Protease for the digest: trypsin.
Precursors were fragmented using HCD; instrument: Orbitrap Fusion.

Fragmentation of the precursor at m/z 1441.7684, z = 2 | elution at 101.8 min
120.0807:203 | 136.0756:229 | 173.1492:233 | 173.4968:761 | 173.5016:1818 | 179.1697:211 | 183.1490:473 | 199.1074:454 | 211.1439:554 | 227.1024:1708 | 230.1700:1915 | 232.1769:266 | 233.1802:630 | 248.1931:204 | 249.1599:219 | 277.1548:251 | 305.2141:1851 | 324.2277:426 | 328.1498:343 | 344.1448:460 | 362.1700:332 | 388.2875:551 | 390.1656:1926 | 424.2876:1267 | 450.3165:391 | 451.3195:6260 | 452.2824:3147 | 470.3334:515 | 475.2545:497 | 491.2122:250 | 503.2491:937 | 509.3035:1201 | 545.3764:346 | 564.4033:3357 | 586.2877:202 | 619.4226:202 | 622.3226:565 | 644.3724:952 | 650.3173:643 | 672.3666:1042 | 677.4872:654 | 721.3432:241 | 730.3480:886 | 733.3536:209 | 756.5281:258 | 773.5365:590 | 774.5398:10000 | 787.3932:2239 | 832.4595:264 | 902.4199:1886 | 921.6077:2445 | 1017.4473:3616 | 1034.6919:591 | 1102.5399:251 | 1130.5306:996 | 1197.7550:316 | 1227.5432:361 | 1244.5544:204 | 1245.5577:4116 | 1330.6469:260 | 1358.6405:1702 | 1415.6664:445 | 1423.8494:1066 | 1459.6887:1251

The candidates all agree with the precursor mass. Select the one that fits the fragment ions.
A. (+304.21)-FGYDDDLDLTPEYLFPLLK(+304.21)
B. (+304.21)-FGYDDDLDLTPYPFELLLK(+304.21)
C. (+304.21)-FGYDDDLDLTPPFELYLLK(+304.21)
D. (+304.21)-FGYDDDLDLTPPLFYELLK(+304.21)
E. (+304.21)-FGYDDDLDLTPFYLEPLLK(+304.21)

A, (+304.21)-FGYDDDLDLTPEYLFPLLK(+304.21). The b and y ion matches total 18 for A, 14 for B, 14 for C, 14 for D and 15 for E.

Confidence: almost certain, 99%
Peaks accounted for:
451.3195,y1
564.4033,y2
677.4872,y3
774.5398,y4
921.6077,y5
1034.6919,y6
1197.7550,y7
1423.8494,y9
452.2824,b1
509.3035,b2
672.3666,b3
787.3932,b4
902.4199,b5
1017.4473,b6
1130.5306,b7
1245.5577,b8
1358.6405,b9
1459.6887,b10
756.5281,y4-H2O
1227.5432,b8-H2O
424.2876,a1
644.3724,a3
1102.5399,a7
1330.6469,a9
183.1490,internal-PL-CO
199.1074,internal-TP
211.1439,internal-PL
227.1024,internal-PE
249.1599,internal-YL-CO
277.1548,internal-YL
324.2277,internal-PLL
328.1498,internal-TPE
344.1448,internal-DDL
390.1656,internal-PEY
491.2122,internal-TPEY
503.2491,internal-PEYL
650.3173,internal-PEYLF
120.0807,imm. F
136.0756,imm. Y
305.2141,whole tag